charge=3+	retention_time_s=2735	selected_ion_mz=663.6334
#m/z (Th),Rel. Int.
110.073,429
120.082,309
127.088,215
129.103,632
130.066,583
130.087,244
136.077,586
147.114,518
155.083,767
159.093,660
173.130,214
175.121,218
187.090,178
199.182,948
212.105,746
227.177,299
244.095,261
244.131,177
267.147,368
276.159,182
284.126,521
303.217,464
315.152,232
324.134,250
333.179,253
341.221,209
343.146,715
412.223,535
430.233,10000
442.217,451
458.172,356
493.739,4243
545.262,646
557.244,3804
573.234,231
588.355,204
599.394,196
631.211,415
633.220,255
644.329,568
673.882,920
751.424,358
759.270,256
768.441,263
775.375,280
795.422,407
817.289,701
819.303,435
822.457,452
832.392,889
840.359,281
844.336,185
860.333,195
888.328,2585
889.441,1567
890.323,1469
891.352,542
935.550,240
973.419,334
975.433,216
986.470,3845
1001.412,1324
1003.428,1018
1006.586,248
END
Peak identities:
147.114 y1+
276.159 y2+
333.179 y3+
430.233 y4+
545.262 y5+
644.329 y6+
775.375 y7+
832.392 y8+
986.470 y10+
493.739 y10++
819.303 b6+
1003.428 b8+
129.103 y1-H2O+
130.087 y1-NH3+
130.066 y2-NH3++
412.223 y4-H2O+
127.088 int PG-CO
155.083 int PG
212.105 int PGG
284.126 int PGE
343.146 int PGGM
442.217 int PGGMV
557.244 int PGGMVD
159.093 imm. W
Best candidate: (+43.01)-KDC(+57.02)GEWAIPGGMVDPGEK (90%)
Modified residues: carbamylation on the N-terminus and carbamidomethylation on C3; Explained intensity: 63%; Backbone bonds with an ion: 10 of 17; Protein: ADP-ribose pyrophosphatase, mitochondrial (NUDT9, Q9BW91); Location: 205-222; Order not fixed by the main ion series: K1-W6, A7-I8, P9-G10

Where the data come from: The sample originates from Homo sapiens. Enzymatic digestion was performed using trypsin. The fragmentation method was HCD.